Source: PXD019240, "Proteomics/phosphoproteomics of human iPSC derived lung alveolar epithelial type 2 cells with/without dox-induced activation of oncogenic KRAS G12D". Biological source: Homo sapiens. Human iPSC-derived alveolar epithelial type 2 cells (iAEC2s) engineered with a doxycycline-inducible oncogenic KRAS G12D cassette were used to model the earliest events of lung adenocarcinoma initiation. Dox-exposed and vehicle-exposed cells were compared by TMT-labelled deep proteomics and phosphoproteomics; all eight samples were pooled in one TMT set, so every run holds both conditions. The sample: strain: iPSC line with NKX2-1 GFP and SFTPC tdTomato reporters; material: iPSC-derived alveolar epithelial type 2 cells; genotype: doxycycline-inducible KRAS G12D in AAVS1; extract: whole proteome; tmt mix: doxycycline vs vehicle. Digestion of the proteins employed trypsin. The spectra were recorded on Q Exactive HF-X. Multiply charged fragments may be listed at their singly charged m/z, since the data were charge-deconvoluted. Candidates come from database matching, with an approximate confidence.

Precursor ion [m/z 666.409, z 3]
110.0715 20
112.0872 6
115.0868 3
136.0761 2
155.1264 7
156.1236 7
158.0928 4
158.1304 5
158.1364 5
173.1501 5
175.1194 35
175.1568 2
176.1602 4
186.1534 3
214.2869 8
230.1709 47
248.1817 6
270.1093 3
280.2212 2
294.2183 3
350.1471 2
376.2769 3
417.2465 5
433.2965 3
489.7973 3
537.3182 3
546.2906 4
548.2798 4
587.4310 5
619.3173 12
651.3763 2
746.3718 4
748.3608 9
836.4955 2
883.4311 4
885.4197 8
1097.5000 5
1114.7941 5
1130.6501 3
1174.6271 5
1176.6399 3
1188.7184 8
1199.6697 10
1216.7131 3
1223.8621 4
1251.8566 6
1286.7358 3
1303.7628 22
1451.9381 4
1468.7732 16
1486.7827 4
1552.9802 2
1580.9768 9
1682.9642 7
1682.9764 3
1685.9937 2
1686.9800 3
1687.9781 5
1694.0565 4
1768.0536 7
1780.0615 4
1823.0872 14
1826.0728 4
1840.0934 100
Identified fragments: y1 +R at 175.12, y3 +LE at 417.25, y4 +E at 546.29, y6 +AE at 746.37, y7 +H at 883.43, b1 +(+229.16)-K(+229.16) at 587.43, b1^2 at 294.22, b4 +AVK(+229.16) at 1114.79, b5 +H at 1251.86, b7 +AE at 1451.94, b8 +E at 1580.98, b9 +L at 1694.06, b10 +E at 1823.09, y1-NH3 at 158.09, a5 at 1223.86, a8 at 1552.98, immonium H at 110.07, immonium R-NH3 at 112.09, cleaved tag at 230.17
Top hit: (+229.16)-K(+229.16)AVK(+229.16)HAEELER (confident)
Formula: C80[13C]12H156N21[15N]3O24; Monoisotopic mass: 1996.2038 Da; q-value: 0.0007; From protein: Signal recognition particle subunit SRP68 (SRP68, Q9UHB9); Residues: 161-171; Taxon: Homo sapiens